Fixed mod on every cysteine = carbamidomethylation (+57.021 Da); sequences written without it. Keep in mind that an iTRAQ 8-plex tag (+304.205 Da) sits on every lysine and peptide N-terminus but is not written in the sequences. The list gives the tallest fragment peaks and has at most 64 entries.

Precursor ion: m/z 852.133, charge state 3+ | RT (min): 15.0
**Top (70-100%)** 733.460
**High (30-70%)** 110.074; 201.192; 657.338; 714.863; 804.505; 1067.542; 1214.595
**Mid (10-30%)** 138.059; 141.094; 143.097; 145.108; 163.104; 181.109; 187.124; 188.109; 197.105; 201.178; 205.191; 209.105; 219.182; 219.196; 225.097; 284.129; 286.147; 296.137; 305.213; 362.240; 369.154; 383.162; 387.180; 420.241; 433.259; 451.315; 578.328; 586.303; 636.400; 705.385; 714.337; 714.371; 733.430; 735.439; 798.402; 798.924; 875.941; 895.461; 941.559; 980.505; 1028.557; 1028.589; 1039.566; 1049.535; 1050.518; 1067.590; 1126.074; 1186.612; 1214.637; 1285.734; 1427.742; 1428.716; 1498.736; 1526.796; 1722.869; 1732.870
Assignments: int. SHA = 296.137, whole tag = 305.213, b1 = 420.241, y1 = 451.315, y3 = 636.400, b9 2+ = 657.338, b3 = 705.385, b10 2+ = 714.371, y4 = 733.460, b12-H2O 2+ = 798.402, b13 2+ = 875.941, y6 = 941.559, b6 = 980.505, y7 = 1028.589, b7-H2O = 1049.535, b7-NH3 = 1050.518, b7 = 1067.542, a8 = 1186.612, b8 = 1214.595, b10 = 1427.742, b11 = 1526.796, b13-H2O = 1732.870
ID: DREFAGSFVNVSHAPNAK
How sure: 99%
Other contenders: none
Modifications: only the fixed ones
Calculated monoisotopic mass: 2553.3549 Da
Share of listed intensity explained: 40%
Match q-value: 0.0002

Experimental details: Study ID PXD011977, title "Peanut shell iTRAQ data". Species: Arachis hypogaea. Recorded for this sample: run type: fraction series; material: shell; extract: high-pH reversed-phase peptide fraction; itraq channels: mixed treatment conditions. enzyme=trypsin. Data acquired on TripleTOF 5600.